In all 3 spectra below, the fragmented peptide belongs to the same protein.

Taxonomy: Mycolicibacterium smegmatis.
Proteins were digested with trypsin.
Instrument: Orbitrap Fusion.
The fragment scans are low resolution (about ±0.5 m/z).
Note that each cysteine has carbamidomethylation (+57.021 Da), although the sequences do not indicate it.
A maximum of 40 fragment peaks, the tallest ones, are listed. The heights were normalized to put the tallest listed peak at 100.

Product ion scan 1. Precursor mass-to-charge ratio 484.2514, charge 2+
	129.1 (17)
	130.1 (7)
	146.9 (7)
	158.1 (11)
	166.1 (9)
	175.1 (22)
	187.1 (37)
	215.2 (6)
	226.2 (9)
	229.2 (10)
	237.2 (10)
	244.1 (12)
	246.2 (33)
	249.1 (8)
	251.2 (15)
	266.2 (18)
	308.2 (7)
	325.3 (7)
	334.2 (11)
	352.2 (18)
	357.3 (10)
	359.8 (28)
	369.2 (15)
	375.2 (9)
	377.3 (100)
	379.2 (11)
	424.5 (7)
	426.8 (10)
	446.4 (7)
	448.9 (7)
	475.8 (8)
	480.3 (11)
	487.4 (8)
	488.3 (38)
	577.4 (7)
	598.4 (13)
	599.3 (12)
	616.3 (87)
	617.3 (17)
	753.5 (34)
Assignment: DVHQLEAR (99%)
Fragment matches:
mz,ion
158.1,y1-NH3
175.1,y1
187.1,a2
215.2,b2
229.2,y2-NH3
246.2,y2
334.2,b3-H2O
352.2,b3
357.3,y3-H2O
375.2,y3
377.3,y6++
426.8,y7++
480.3,b4
488.3,y4
598.4,y5-H2O
616.3,y5
617.3,y5 isotope
753.5,y6

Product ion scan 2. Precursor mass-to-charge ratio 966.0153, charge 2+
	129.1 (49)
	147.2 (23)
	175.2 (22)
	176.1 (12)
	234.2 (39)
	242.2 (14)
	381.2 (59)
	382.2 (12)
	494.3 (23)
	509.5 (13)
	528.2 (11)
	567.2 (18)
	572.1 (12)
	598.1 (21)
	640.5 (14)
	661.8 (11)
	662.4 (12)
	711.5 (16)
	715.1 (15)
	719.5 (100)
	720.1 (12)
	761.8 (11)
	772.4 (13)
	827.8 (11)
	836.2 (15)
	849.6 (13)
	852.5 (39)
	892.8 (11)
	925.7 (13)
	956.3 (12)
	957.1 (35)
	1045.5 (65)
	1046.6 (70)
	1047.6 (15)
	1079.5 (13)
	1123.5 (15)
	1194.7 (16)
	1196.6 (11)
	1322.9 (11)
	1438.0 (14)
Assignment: IKIERPDAEAAQDIFSK (99%)
Fragment matches:
mz,ion
129.1,y1-H2O
147.2,y1
234.2,y2
242.2,b2
381.2,y3
382.2,y3 isotope
494.3,y4
598.1,y11++ or b11++
640.5,b5
719.5,b6-H2O or b13++
849.6,b15++
852.5,b7
957.1,p-H2O++
1079.5,y10
1123.5,b10
1194.7,b11 or y11

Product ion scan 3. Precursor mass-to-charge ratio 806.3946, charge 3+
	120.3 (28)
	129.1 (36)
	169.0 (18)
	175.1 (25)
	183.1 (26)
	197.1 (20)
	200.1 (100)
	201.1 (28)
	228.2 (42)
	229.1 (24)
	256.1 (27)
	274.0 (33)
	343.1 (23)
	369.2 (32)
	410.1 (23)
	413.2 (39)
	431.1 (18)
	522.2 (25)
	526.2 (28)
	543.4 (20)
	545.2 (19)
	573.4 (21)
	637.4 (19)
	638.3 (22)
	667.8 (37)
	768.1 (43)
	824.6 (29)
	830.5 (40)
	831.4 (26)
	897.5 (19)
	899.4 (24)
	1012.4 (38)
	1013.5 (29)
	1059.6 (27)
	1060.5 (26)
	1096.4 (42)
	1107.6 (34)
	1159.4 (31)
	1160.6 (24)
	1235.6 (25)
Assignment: EKASEGTPVIVFFDEMDSIFR (99%)
Fragment matches:
mz,ion
175.1,y1
522.2,y4
545.2,b5
637.4,y5
768.1,y6
897.5,y7
899.4,b9
1012.4,y8
1013.5,y8 isotope
1159.4,y9
1160.6,y9 isotope

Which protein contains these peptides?
Proteasome-associated ATPase (mpa, A0QZ54).

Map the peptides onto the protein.
DVHQLEAR (59-66), EKASEGTPVIVFFDEMDSIFR (362-382), IKIERPDAEAAQDIFSK (439-455).

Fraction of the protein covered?
Together they cover 46 out of 613 residues (8%).